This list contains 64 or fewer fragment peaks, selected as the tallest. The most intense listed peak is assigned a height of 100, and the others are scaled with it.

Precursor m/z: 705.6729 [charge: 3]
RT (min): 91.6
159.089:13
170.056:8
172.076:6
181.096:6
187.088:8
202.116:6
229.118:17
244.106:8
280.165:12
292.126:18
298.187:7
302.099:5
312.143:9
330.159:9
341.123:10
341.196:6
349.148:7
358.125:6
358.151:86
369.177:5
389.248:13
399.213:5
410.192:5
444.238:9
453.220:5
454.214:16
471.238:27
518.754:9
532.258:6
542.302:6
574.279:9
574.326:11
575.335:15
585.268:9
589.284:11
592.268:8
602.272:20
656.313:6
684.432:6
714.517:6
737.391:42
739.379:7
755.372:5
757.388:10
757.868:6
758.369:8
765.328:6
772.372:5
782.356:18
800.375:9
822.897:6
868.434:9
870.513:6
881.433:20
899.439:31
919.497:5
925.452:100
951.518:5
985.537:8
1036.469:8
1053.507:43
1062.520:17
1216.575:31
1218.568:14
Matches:
1) NGWIMPTVYQGMYNAITR, almost certain
PTMs: none; Formula: C95H143N25O26S2; Theoretical neutral mass: 2114.0078 Da; Error: -5.1 ppm; Explained intensity: 69%; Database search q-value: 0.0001; Source protein: Aldo-keto reductase family 7 member A3 (Akr7a3, P38918); Precursor neutral mass: 2113.997 Da; Residues the ladder does not order: N1-W3, P6-T7, N14-A15, I16-R18
Ion assignments: imm(W) at 159.089, int. GW at 244.106, int. YQ at 292.126, a3 at 330.159, b3-NH3 at 341.123, int. YQG at 349.148, b3 at 358.151, y3 at 389.248, b4-H2O at 453.220, b4-NH3 at 454.214, b4 at 471.238, y9-NH3++ at 518.754, a5 at 574.279, y5 at 574.326, b5 at 602.272, y6 at 737.391, y13++ at 757.388, b7-H2O at 782.356, b7 at 800.375, y14++ at 822.897, y7 at 868.434, b8-H2O at 881.433, b8 at 899.439, y8 at 925.452, y9-NH3 at 1036.469, y9 at 1053.507, b9 at 1062.520, y10 at 1216.575

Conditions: The origin of the sample is Rattus norvegicus. Recorded for this sample: strain: Sprague-Dawley; material: liver tissue. Digestion was done with trypsin. What were the spectra measured on? impact II.